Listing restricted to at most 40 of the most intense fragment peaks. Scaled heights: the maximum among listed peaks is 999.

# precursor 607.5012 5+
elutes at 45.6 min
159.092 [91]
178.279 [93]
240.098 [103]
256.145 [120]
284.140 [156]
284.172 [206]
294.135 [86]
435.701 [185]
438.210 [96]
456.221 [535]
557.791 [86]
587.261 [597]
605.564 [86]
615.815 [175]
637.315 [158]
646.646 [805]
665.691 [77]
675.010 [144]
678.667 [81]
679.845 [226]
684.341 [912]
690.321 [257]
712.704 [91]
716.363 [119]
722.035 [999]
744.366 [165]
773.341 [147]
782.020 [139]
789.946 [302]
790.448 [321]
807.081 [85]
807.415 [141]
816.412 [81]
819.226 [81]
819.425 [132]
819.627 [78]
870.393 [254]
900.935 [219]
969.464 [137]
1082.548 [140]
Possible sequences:
1) [+43.0058]-LFRDDERALAQEQGQHLIPWMGDHK (confidence 80%)
Observed mass: 3032.470 Da
Explained peaks:
mz,ion
159.09,W immonium
256.15,PW-28 internal
284.14,PW internal
284.17,y2
294.14,y5^2
435.70,y7^2
438.21,y4-18
456.22,y4
587.26,y5
615.82,b10^2
646.65,b16^3
679.85,b11^2
684.34,b17^3
690.32,b5
722.04,b18^3
744.37,b12^2
773.34,y6
816.41,b20^3
870.39,y7
900.94,b15^2
969.46,b16^2
1082.55,b18^2

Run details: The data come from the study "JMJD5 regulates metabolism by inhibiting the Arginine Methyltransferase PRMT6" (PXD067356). Species in the dataset: Homo sapiens and Mus musculus. Sample conditions: genotype: JMJD5 wild type. Proteins were digested with trypsin. Fragmentation was carried out by HCD, with Orbitrap Fusion Lumos as the instrument.